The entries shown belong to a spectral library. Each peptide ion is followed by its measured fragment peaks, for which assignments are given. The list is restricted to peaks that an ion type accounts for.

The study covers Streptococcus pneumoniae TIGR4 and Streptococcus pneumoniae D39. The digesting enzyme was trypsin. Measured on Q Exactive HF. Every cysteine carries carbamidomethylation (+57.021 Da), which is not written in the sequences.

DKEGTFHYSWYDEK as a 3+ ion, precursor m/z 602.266
pic 129.102 intensité 100.0 (y1-H2O)
pic 136.075 intensité 26.8 (immonium Y)
pic 147.112 intensité 20.5 (y1)
pic 159.091 intensité 23.2 (immonium W)
pic 226.117 intensité 24.4 (b2-H2O)
pic 258.146 intensité 58.2 (y2-H2O)
pic 276.155 intensité 30.5 (y2)
pic 301.126 intensité 8.2 (internal HY)
pic 355.168 intensité 9.4 (b3-H2O)
pic 373.175 intensité 9.6 (b3)
pic 391.184 intensité 16.9 (y3)
pic 554.240 intensité 15.8 (y4)
pic 740.317 intensité 12.3 (y5)
pic 827.349 intensité 21.9 (y6)
pic 990.416 intensité 21.2 (y7)
Match confidence: secure

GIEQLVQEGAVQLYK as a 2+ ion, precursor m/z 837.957
pic 136.076 intensité 15.3 (immonium Y)
pic 143.118 intensité 92.9 (a2)
pic 171.113 intensité 57.8 (b2)
pic 214.155 intensité 25.7 (internal QL-CO)
pic 228.133 intensité 40.1 (internal VQ)
pic 240.097 intensité 95.7 (internal EQ-H2O)
pic 242.150 intensité 29.1 (internal QL)
pic 258.108 intensité 100.0 (internal EQ)
pic 299.172 intensité 15.4 (internal AVQ)
pic 310.177 intensité 38.1 (y2)
pic 353.183 intensité 50.9 (internal IEQ-H2O)
pic 356.195 intensité 16.5 (internal GAVQ)
pic 357.176 intensité 14.2 (internal VQE)
pic 371.194 intensité 25.1 (internal IEQ)
pic 381.218 intensité 17.2 (y7-NH3²⁺)
pic 423.257 intensité 38.7 (y3)
pic 428.216 intensité 30.7 (b4)
pic 534.291 intensité 44.5 (y4-NH3)
pic 541.301 intensité 29.3 (b5)
pic 551.316 intensité 56.5 (y4)
pic 650.386 intensité 29.2 (y5)
pic 778.453 intensité 64.7 (y7)
pic 907.499 intensité 33.4 (y8)
pic 1017.539 intensité 23.8 (y9-H2O)
pic 1018.515 intensité 60.3 (y9-NH3)
pic 1035.532 intensité 44.1 (y9)
pic 1134.612 intensité 57.2 (y10)
pic 1247.698 intensité 32.3 (y11)
Match confidence: secure

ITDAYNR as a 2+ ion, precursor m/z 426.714
pic 74.061 intensité 3.4 (immonium T)
pic 86.097 intensité 100.0 (immonium L/I)
pic 112.088 intensité 1.4 (immonium R-NH3)
pic 136.076 intensité 6.7 (immonium Y)
pic 158.091 intensité 1.6 (y1-NH3)
pic 175.119 intensité 10.6 (y1)
pic 187.144 intensité 27.1 (a2)
pic 189.089 intensité 1.9 (internal TD-CO)
pic 197.129 intensité 2.0 (b2-H2O)
pic 215.139 intensité 8.1 (b2)
pic 217.081 intensité 4.1 (internal TD)
pic 272.136 intensité 7.0 (y2-NH3)
pic 278.114 intensité 2.1 (internal YN)
pic 288.120 intensité 3.5 (internal TDA)
pic 289.164 intensité 3.2 (y2)
pic 312.155 intensité 1.7 (b3-H2O)
pic 330.161 intensité 1.0 (b3)
pic 435.199 intensité 2.1 (y3-NH3)
pic 452.222 intensité 5.3 (y3)
pic 506.237 intensité 1.4 (y4-NH3)
pic 523.263 intensité 20.1 (y4)
pic 621.267 intensité 1.4 (y5-NH3)
pic 638.288 intensité 14.8 (y5)
pic 739.343 intensité 3.1 (y6)
Match confidence: secure